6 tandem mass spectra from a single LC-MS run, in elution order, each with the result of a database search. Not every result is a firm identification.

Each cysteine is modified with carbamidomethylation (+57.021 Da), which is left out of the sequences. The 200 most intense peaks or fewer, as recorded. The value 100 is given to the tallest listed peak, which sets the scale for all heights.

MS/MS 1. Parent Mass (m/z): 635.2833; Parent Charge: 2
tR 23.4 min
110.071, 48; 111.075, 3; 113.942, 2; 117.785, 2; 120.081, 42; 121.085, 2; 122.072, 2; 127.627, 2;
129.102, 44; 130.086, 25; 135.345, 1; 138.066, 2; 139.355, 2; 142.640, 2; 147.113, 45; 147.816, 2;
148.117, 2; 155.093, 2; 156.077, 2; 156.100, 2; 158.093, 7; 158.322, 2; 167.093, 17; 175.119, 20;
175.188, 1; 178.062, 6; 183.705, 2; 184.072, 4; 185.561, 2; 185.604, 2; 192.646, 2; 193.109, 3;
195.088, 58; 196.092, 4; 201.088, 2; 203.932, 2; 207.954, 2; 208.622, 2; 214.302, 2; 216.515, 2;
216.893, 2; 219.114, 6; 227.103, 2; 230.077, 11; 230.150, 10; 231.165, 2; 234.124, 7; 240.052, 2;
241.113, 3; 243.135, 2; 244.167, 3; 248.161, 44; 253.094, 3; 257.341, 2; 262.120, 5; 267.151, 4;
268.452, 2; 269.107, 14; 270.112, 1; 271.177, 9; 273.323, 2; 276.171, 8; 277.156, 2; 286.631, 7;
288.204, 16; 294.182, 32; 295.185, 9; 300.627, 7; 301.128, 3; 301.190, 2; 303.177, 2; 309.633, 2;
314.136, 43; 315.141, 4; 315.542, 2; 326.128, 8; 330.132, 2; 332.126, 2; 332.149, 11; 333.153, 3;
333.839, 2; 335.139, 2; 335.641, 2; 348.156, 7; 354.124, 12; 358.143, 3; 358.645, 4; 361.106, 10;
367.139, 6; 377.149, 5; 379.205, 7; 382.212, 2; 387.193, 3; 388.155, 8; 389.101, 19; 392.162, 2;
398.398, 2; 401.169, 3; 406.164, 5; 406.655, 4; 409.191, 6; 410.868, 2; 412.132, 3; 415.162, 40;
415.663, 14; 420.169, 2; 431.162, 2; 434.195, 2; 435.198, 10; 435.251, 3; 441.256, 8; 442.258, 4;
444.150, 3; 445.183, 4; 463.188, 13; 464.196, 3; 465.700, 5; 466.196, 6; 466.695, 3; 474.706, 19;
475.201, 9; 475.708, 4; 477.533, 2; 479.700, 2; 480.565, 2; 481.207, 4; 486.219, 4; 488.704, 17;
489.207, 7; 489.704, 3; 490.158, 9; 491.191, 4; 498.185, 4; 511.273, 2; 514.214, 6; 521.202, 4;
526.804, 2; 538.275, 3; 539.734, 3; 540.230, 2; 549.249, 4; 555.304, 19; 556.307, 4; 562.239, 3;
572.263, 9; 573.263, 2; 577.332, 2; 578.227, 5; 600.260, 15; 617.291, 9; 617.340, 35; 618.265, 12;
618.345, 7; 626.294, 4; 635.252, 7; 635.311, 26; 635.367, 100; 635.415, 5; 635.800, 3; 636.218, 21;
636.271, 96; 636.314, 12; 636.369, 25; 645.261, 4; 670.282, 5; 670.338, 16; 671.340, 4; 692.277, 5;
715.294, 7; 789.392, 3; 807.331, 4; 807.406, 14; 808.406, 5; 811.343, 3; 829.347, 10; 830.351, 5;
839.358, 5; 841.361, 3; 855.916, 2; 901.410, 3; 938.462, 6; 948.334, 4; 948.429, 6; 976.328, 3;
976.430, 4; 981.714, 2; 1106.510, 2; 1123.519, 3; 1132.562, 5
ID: HGHMHN(deam)NFFK, probability 0.90; else HGHMHNN(deam)FFK, probability 0.10
Localization is not certain.
Mods: deamidation on N6
Fragment assignments for the first candidate: imm H 110.071, imm H M+1 111.075, imm F 120.081, imm F M+1 121.085, y1-18 129.102, y1-17 130.086, y1 147.113, y1 M+1 148.117, a2 167.093, b2 195.088, b2 M+1 196.092, internal N(deam)N 230.077, internal NF-28 234.124, internal HM-28 241.113, internal HN(deam) 253.094, internal NF 262.120, internal HM 269.107, internal HM M+1 270.112, y2-18 276.171, y2-17 277.156, y2 294.182, y2 M+1 295.185, b5^2 300.627, b5^2 M+1 301.128, b3-18 314.136, b3-18 M+1 315.141, internal GHM 326.128, b3 332.149, b3 M+1 333.153, b6^2 358.143, internal HN(deam)N 367.139, internal N(deam)NF 377.149, b7-18^2 406.164, b7-17^2 406.655, internal NFF 409.191, b7^2 415.162, b7^2 M+1 415.663, y3 441.256, y3 M+1 442.258, b4-18 445.183, b4 463.188, b4 M+1 464.196, b8-18^2 479.700, b8^2 488.704, b8^2 M+1 489.207, b8^2 M+2 489.704, y4-17 538.275, y4 555.304, y4 M+1 556.307, b9^2 562.239, b5 600.260

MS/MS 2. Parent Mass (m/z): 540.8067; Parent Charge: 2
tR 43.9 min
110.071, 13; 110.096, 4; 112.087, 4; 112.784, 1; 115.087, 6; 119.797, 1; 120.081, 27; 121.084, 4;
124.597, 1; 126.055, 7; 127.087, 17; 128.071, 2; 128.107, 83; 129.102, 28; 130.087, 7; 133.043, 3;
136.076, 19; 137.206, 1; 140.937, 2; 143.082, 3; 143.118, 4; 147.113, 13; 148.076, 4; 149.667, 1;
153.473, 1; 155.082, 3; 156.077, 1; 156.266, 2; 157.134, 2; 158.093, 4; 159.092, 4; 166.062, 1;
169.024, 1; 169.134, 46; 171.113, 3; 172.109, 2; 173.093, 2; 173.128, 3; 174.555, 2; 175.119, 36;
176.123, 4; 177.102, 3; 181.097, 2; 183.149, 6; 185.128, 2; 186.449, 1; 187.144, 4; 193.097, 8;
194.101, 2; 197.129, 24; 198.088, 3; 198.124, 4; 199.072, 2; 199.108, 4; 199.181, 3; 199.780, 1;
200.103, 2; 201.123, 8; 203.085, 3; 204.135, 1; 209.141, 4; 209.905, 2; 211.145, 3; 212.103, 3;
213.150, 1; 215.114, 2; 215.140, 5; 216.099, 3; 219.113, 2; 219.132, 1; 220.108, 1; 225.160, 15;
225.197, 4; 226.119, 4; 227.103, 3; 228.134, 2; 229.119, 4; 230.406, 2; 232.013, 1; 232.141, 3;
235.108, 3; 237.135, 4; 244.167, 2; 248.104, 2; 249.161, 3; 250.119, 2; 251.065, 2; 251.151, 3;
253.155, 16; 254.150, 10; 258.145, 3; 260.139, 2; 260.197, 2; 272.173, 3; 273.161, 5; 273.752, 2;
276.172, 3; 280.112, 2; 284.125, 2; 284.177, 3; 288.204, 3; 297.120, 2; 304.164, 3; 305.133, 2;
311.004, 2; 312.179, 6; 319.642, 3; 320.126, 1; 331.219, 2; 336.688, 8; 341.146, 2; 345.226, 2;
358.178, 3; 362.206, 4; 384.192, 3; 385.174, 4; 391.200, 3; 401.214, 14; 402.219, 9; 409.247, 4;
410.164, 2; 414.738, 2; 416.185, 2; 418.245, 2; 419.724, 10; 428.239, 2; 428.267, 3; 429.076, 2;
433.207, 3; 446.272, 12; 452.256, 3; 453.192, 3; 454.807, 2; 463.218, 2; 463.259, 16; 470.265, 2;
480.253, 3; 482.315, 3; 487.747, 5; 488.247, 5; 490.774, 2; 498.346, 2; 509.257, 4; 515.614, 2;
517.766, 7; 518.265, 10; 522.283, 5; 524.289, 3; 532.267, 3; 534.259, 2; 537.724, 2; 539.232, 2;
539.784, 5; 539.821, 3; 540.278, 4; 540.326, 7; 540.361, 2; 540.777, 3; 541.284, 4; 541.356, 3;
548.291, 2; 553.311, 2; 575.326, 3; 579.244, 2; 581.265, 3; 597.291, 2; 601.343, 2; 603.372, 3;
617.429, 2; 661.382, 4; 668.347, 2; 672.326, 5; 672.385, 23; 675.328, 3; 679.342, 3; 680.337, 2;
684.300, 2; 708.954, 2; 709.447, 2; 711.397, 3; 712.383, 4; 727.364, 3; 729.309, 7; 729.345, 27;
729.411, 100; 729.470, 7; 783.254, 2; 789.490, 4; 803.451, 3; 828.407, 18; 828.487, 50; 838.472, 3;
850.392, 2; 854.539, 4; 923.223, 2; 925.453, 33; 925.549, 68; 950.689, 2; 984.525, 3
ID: (ac)-IPVGPETLGR, probability 0.99
Mods: acetylation on the N-terminus
Fragment assignments: imm R-17 112.087, a1 128.107, y1-17 158.093, y1 175.119, y1 M+1 176.123, y2-17 215.114, a2 225.160, y2 232.141, b2 253.155, y6^2 336.688, y3 345.226, b4 409.247, y8^2 414.738, y4-18 428.267, y4 446.272, y9^2 463.259

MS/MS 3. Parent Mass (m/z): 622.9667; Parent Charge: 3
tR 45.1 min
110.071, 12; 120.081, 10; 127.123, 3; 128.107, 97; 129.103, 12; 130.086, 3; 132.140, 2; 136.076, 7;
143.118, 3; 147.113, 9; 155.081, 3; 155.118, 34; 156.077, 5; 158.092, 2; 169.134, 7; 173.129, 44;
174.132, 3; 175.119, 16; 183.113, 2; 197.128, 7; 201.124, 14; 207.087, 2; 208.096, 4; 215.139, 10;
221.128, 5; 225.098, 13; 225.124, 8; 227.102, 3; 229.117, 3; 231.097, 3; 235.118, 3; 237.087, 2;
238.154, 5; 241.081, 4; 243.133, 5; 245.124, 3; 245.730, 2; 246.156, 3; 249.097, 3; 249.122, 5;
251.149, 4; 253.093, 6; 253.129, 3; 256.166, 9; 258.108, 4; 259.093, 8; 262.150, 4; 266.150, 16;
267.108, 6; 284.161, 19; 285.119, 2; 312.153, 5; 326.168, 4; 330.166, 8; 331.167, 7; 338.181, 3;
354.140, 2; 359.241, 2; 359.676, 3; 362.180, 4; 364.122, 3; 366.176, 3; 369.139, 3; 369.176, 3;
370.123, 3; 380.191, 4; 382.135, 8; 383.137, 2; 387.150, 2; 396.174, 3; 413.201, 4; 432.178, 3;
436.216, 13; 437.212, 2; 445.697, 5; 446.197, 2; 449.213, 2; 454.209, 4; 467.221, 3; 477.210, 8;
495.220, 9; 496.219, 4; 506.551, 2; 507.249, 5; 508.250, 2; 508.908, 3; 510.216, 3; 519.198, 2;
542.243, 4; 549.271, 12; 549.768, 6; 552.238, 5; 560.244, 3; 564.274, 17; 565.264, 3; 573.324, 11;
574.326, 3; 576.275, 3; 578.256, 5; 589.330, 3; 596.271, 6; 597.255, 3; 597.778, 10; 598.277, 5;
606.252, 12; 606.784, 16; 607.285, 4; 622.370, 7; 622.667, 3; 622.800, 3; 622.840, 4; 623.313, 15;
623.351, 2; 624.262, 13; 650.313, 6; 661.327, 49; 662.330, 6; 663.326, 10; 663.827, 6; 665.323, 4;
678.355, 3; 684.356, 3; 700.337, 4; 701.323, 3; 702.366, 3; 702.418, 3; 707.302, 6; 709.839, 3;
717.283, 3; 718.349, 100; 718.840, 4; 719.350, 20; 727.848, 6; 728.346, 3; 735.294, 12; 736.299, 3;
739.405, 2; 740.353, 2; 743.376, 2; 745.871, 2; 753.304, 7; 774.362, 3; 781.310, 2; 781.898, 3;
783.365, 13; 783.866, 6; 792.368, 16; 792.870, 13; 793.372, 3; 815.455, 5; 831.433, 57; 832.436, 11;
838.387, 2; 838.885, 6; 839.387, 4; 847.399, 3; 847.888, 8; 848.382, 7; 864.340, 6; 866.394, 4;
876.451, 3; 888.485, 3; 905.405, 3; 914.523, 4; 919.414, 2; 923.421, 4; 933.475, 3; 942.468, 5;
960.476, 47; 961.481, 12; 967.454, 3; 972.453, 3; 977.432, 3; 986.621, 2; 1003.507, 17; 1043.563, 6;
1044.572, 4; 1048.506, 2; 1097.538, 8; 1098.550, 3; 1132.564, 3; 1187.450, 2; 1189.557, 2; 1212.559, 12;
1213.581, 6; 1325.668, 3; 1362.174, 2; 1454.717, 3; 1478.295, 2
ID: (ac)-LQEELDHELGPGASSSR, probability 0.99
Mods: acetylation on the N-terminus
Fragment assignments: imm H 110.071, a1 128.107, internal GP 155.081, y1-17 158.092, y1 175.119, internal LD-28 201.124, internal EL-28 215.139, internal DH-28 225.098, internal EL-18 225.124, internal LD 229.117, internal EE-28 231.097, internal EE-18 241.081, internal EL 243.133, y2-17 245.124, internal HE-18 249.097, internal DH 253.093, a2 256.166, internal QE 258.108, internal EE 259.093, y2 262.150, b2-18 266.150, internal HE 267.108, b2 284.161, y8^2 359.676, internal HEL-18 362.180, internal LDH 366.176, internal QEE-18 369.139, internal HEL 380.191, internal DHE 382.135, internal DHE M+1 383.137, internal QEE 387.150, b3-17 396.174, b3 413.201, y4 436.216, internal HELG 437.212, b7-17^2 445.697, b7-17^2 M+1 446.197, b7^2 454.209, internal ELDH 495.220, internal ELDH M+1 496.219, y5 507.249, y5 M+1 508.250, b8-17^2 510.216, b4 542.243, y11^2 549.271, y11^2 M+1 549.768, y6 564.274, y12-18^2 597.778, y12-18^2 M+1 598.277, y12^2 606.784, y12^2 M+1 607.285, y7 661.327, y7 M+1 662.330, y13^2 663.326, y13^2 M+1 663.827, y8-18 700.337, y8-17 701.323, y8 718.349, y14-18^2 718.840, y8 M+1 719.350, y14^2 727.848, y14^2 M+1 728.346, y15-18^2 783.365, y15-18^2 M+1 783.866, y15^2 792.368, y15^2 M+1 792.870, y15^2 M+2 793.372, y9 831.433, y9 M+1 832.436, y16-18^2 847.399, y16-17^2 847.888, y16-17^2 M+1 848.382, y10-18 942.468, y10 960.476, y10 M+1 961.481, y11 1097.538, y11 M+1 1098.550, y12 1212.559

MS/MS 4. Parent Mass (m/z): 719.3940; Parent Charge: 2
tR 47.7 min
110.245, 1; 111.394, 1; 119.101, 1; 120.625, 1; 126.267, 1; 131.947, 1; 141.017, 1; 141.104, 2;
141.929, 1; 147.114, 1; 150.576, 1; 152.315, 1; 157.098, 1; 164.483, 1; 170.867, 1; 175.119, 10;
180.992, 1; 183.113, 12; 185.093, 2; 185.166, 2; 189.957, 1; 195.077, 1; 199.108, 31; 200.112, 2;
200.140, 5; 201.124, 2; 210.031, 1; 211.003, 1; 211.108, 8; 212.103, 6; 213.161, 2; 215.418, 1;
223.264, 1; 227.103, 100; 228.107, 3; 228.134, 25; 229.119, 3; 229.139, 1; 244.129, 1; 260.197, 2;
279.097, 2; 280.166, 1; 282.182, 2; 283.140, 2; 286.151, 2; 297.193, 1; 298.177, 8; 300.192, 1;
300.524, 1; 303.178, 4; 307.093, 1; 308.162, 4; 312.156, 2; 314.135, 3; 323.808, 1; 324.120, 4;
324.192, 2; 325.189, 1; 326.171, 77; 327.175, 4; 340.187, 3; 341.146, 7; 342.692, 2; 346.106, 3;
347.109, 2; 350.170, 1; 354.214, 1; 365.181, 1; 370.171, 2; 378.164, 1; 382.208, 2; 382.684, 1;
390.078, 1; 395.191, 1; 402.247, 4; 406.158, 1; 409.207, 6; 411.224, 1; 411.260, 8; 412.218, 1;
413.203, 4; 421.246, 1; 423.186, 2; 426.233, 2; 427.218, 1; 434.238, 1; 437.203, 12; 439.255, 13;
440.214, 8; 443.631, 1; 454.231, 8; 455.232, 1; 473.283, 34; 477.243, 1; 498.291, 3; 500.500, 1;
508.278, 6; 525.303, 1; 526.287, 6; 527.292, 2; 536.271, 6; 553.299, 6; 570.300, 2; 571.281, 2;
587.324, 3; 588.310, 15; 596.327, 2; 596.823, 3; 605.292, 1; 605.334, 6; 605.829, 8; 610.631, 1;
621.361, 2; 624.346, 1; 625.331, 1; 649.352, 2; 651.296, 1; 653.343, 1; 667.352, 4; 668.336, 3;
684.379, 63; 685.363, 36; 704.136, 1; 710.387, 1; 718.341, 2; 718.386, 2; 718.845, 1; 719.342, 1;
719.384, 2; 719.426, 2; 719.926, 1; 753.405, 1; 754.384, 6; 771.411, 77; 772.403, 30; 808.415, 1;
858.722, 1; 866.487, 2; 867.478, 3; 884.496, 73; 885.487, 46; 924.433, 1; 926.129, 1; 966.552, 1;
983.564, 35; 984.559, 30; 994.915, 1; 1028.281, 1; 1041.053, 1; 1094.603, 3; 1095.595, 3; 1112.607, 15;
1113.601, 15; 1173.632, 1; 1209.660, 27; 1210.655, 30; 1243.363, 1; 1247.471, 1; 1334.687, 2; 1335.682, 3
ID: LNPEVLSPNAVQR isolated at M+1, probability 0.90
Mods: none
Fragment assignments: internal SP-28 157.098, y1 175.119, internal LS-18 183.113, internal SP 185.093, internal VL-28 185.166, internal PE-28 199.108, internal PE-28 M+1 200.112, a2 200.140, internal LS 201.124, b2-17 211.108, internal NP 212.103, internal VL 213.161, internal PE 227.103, internal PE M+1 228.107, b2 228.134, internal EV 229.119, b2 M+1 229.139, internal LSP-18 280.166, internal VLS-18 282.182, internal PNA 283.140, y2-17 286.151, a3 297.193, internal LSP 298.177, internal VLS 300.192, y2 303.178, b3-17 308.162, b3 325.189, internal PEV 326.171, internal PEV M+1 327.175, internal NPE 341.146, y6^2 342.692, internal SPNA 370.171, internal PNAV 382.208, y3 402.247, internal LSPN 412.218, a4 426.233, y8-17^2 434.238, b4-17 437.203, internal PEVL 439.255, internal NPEV 440.214, b4 454.231, b4 M+1 455.232, y4 473.283, a5 525.303, internal PEVLS 526.287, internal PEVLS M+1 527.292, b5-17 536.271, b5 553.299, y5-17 570.300, y5 587.324, y11-18^2 596.327, y11-17^2 596.823, y11^2 605.334, b6-17 649.352, y6-17 667.352, y6 684.379, p-17^2 710.387, y7-17 754.384, y7 771.411, y8-18 866.487, y8 884.496, y9 983.564, y9 M+1 984.559, y10-18 1094.603, y10 1112.607, y10 M+1 1113.601, y11 1209.660, y11 M+1 1210.655

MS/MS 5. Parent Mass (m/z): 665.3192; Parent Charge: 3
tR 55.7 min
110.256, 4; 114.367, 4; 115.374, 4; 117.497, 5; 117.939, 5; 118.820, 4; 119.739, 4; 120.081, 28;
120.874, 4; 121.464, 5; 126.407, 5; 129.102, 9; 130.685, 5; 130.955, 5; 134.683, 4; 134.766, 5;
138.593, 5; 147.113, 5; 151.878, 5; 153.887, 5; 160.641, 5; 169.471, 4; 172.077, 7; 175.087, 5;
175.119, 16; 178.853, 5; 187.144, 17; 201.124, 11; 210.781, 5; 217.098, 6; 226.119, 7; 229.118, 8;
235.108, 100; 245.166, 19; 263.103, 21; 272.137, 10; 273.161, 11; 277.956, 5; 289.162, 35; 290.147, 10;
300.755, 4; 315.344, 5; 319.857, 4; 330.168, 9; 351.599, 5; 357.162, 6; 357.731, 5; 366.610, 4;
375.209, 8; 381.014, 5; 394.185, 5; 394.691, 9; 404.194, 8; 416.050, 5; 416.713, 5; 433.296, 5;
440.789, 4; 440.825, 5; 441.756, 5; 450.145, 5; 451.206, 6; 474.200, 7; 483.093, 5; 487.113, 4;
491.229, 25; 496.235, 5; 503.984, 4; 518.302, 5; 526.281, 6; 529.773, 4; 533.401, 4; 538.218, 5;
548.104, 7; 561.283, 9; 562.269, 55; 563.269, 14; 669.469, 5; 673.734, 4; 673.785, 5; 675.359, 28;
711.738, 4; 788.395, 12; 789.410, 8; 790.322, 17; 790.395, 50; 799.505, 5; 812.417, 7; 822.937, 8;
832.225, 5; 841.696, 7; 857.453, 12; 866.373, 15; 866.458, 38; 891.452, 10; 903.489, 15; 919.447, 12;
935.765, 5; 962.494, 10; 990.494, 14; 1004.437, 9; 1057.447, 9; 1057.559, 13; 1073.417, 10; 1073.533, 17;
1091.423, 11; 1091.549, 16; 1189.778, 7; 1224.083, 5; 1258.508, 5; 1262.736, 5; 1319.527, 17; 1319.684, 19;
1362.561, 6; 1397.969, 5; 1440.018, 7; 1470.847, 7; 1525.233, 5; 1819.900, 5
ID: DFSGRPQMATLDIASN(deam)NR, probability 0.70; else DFSGRPQMATLDIASNN(deam)R, probability 0.20
Localization is not certain.
Fragment assignments for the first candidate: imm F 120.081, y1 175.119, a2 235.108, b2 263.103, y2-17 272.137, y2 289.162, internal TLD 330.168, internal PQM 357.162, b7^2 394.691, y3 404.194, b8-18^2 451.206, y4-17 474.200, y4 491.229, y10-17^2 529.773, y5 562.269, y5 M+1 563.269, y6 675.359

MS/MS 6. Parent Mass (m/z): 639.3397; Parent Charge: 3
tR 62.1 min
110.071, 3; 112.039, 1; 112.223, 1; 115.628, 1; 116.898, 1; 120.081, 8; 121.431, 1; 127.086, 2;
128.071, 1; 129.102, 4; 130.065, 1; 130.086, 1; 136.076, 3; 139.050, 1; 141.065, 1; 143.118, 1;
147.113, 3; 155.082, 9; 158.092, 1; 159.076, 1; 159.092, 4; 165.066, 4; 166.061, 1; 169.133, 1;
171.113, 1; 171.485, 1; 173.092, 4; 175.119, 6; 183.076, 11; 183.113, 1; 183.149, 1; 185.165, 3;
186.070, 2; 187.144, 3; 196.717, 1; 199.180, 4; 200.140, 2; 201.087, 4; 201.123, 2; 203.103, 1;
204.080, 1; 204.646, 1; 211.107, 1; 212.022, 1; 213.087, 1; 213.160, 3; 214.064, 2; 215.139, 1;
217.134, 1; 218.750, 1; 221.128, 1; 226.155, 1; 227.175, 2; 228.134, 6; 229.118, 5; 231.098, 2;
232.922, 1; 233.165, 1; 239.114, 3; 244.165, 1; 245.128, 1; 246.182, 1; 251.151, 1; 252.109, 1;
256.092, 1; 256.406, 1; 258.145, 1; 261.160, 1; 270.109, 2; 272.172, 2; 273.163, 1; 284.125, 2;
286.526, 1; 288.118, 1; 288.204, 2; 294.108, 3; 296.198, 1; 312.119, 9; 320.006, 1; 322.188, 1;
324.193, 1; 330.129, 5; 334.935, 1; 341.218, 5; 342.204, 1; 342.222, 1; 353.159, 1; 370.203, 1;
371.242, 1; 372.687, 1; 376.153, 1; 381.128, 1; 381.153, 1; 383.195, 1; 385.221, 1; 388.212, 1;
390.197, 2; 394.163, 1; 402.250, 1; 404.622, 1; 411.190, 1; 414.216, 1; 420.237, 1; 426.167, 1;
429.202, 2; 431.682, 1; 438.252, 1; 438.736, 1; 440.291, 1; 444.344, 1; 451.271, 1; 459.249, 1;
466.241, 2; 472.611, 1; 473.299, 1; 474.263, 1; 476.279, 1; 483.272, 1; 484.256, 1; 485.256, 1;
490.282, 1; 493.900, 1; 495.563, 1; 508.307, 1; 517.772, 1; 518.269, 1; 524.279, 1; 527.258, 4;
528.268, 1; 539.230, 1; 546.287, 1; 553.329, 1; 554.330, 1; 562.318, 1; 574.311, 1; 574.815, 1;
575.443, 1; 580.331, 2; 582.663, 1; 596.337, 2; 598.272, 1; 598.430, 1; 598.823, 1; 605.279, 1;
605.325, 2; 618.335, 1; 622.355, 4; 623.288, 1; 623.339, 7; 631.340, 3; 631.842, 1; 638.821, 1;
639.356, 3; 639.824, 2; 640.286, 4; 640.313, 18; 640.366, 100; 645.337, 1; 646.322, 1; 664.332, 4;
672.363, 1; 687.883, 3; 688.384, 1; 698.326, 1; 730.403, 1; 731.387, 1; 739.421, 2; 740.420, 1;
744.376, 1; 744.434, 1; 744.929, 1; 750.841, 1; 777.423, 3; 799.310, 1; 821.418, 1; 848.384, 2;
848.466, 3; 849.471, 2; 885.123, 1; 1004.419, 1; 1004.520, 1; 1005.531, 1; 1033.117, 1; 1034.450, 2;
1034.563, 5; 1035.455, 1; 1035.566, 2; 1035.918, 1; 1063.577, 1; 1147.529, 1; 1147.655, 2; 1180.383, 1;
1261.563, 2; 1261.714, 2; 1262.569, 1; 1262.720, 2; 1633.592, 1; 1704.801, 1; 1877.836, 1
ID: (ac)-GTEVIINLWALHHNEK, probability 0.90
Mods: acetylation on the N-terminus
Fragment assignments: imm H 110.071, y1-18 129.102, y1-17 130.086, y1 147.113, imm W 159.092, a2 173.092, b2-18 183.076, b2 201.087, y2-18 258.145, b3-18 312.119, internal ALH 322.188, internal EVI-18 324.193, b3 330.129, internal IIN 341.218, internal EVI 342.204, internal IIN M+1 342.222, internal HNE 381.153, internal LHH 388.212, y3 390.197, b4-18 411.190, internal NLW 414.216, b4 429.202, internal ALHH 459.249, y4 527.258, y9^2 574.311, y9^2 M+1 574.815

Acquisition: The sample was obtained from Homo sapiens. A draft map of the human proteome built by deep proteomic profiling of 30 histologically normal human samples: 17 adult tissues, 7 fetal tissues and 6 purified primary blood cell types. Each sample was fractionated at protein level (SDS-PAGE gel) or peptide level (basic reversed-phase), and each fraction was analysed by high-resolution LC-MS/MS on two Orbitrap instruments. The sample: clinical group: histologically normal; time: adult; material: adrenal gland; extract: SDS-PAGE gel protein fractionation; method: gel fractionation, LTQ Orbitrap Elite; fraction: 14. Proteolysis: trypsin. The fragments were produced by HCD.